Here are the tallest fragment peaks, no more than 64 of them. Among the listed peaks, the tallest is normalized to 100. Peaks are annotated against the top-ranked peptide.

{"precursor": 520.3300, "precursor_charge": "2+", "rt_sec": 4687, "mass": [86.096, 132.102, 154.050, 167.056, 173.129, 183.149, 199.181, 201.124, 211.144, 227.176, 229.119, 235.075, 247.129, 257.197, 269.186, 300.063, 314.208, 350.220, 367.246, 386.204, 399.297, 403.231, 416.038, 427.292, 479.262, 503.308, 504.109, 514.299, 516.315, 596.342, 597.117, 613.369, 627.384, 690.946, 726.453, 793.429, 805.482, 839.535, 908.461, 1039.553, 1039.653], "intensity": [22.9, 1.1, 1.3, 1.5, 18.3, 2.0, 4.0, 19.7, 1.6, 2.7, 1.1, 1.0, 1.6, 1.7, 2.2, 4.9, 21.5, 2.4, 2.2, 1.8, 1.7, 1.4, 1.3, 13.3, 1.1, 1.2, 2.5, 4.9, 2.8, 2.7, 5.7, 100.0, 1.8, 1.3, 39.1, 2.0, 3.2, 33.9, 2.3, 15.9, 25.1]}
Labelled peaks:
  247.129 y2 +EV
  403.231 y3 +R
  516.315 y4 +L
  613.369 y5 +P
  726.453 y6 +I
  839.535 y7 +I
  201.124 b2 +SL
  314.208 b3 +I
  427.292 b4 +I
  229.119 y2-H2O
  386.204 y3-NH3
  596.342 y5-NH3
  173.129 a2
  399.297 a4
  1039.653 prec
  183.149 internal IP-CO
  199.181 internal LI-CO
  211.144 internal IP
  227.176 internal LI
  367.246 internal PLR
  86.096 immonium L/I
Call: SLIIPLREV
Reliability: 99%
Error: +1.6 ppm
Bonds covered: 6 of 8
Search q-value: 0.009
Protein: TBC1 domain family member 9 (TBC1D9, Q6ZT07)
Position in protein: 346-354
Species: Homo sapiens
Precursor neutral mass: 1038.645 Da
Residues whose order the peaks leave open: S1-L2, E8-V9

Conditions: The sample was sourced from Homo sapiens. Conditions of this sample: run type: fraction series; strain: SK-N-MC expressing HLA-A*02:01; material: cells; health: Ewing sarcoma; treatment: untreated; extract: HLA class I peptides (bb7.2 immunoprecipitation); fraction: 9. Was there a digestion step? No, the peptides were measured without protease treatment. Source instrument: Orbitrap Fusion.